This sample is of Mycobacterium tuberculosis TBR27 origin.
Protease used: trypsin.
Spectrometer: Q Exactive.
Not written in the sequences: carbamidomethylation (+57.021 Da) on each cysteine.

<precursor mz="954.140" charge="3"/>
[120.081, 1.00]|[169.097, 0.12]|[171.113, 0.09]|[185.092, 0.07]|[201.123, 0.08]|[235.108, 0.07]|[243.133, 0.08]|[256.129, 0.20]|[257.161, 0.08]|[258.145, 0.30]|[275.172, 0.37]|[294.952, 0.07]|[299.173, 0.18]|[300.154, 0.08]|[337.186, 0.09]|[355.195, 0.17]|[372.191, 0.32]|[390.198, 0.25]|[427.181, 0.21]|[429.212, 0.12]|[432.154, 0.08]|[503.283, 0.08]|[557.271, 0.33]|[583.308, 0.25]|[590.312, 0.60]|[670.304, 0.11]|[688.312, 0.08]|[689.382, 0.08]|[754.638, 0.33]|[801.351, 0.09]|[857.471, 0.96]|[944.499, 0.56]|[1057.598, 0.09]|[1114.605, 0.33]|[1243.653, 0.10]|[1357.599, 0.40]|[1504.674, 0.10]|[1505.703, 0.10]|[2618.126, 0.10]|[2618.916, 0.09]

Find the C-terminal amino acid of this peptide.
Lysine, K.

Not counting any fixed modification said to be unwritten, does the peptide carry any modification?
Yes, it is modified: cyclisation to pyroglutamate on the N-terminus.

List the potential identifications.
[-17.0265]-QFLGQMDKPDVDFIEGLSPAVSIDQK (0.99)

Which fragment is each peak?
120.081: imm(F) | 169.097: int. PA | 171.113: int. LG | 185.092: int. SP | 201.123: int. LS | 243.133: int. IE | 256.129: int. SPA | 257.161: y2-H2O | 258.145: y2-NH3 | 275.172: y2 | 299.173: int. LGQ | 300.154: int. IEG | 355.195: int. GLSP | 372.191: b3 | 390.198: y3 | 427.181: int. PDVD | 429.212: b4 | 432.154: int. GQMD | 503.283: y4 | 557.271: b5 | 583.308: int. PAVSID | 590.312: y5 | 670.304: b6-H2O | 688.312: b6 | 689.382: y6 | 857.471: y8 | 944.499: y9 | 1057.598: y10 | 1114.605: y11 | 1243.653: y12 | 1357.599: b12 | 1504.674: b13

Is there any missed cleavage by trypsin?
Missed cleavages: none.

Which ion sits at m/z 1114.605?
m/z 1114.605 is labelled y11, which refers to the last 11 residues (GLSPAVSIDQK), charge 1+.

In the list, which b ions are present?
b3, b4, b5, b6, b12 and b13.

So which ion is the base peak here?
m/z 120.081 is assigned as imm(F), that is, the immonium ion of phenylalanine.